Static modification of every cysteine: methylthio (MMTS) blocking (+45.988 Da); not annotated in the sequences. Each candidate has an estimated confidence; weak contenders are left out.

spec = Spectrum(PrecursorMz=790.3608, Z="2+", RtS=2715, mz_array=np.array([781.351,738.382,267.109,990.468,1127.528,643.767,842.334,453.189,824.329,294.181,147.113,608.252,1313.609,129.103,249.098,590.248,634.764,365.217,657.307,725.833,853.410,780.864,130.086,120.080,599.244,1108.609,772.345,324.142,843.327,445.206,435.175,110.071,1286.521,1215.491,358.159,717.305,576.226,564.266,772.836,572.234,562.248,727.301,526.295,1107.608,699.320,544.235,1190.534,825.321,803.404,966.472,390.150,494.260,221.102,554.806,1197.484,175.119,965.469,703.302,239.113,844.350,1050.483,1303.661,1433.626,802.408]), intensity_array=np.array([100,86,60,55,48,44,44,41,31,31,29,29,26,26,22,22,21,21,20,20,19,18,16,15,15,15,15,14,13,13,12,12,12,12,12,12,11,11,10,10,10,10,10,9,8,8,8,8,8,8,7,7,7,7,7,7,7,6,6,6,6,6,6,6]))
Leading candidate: EHWHHDPFEAFK - 0.99
Chemical formula: C75H94N20O19; Calculated monoisotopic mass: 1578.7004 Da; Bond coverage: 10 of 11; Neutral mass: 1578.707 Da; Order not fixed by the main ion series: P7-F8
Fragment annotation:
781.351: parent-H2O 2+
738.382: y(6)
267.109: b(2)
990.468: y(8)
1127.528: y(9)
643.767: b(10) 2+
842.334: b(6)
453.189: b(3)
824.329: b(6)-H2O
294.181: y(2)
147.113: y(1)
608.252: b(9) 2+
1313.609: y(10)
129.103: y(1)-H2O
249.098: b(2)-H2O
590.248: b(4)
634.764: b(10)-H2O 2+
365.217: y(3)
657.307: y(10) 2+
725.833: y(11) 2+
853.410: y(7)
130.086: y(1)-NH3
120.080: Imm-F
599.244: b(9)-H2O 2+
445.206: int PFEA
435.175: b(3)-H2O
110.071: Imm-H
1286.521: b(10)
1215.491: b(9)
717.305: b(11) 2+
564.266: y(9) 2+
572.234: b(4)-H2O
562.248: a(4)
727.301: b(5)
390.150: int HHD
494.260: y(4)
1197.484: b(9)-H2O
239.113: a(2)

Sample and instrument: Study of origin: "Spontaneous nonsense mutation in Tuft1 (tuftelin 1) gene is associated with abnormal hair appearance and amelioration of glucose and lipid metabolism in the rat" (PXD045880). The sample was sourced from Rattus norvegicus. Sample conditions: strain: BXH6 recombinant inbred; material: liver; genotype: wild type. Digestion: trypsin. Note that the data were acquired on Orbitrap Exploris 480 with HCD fragmentation.